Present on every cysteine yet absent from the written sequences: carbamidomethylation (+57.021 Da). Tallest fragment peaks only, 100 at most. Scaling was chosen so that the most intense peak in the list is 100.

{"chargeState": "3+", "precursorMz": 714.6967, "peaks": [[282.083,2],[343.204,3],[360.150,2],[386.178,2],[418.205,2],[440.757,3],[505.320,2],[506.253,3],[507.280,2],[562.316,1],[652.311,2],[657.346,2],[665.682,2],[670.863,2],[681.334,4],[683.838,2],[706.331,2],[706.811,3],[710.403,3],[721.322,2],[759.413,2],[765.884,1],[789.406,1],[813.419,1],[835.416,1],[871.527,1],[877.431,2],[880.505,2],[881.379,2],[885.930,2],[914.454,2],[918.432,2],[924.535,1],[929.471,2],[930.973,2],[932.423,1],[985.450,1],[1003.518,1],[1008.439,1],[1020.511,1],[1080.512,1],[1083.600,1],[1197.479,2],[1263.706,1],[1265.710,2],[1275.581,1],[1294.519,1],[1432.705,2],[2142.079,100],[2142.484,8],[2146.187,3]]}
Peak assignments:
440.757  y8++
665.682  y16+++
683.838  y12-NH3++
710.403  y6
759.413  b5
765.884  y13++
813.419  y14-H2O++
880.505  y8
929.471  y15++
1432.705  b11
Top hit: FHK[+86.0368]IFQMDEGLSHITPR (prob. 40%)
Precursor neutral mass: 2141.068 Da

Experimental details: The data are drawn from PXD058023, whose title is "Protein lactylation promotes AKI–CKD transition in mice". Species sampled: Mus musculus. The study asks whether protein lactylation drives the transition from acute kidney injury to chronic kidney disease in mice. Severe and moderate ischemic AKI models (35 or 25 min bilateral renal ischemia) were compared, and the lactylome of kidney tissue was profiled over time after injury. The sample: material: kidney. For digestion, trypsin was used. Data acquired on timsTOF Pro. Fragments with a clear isotope pattern were recalculated as singly charged ions.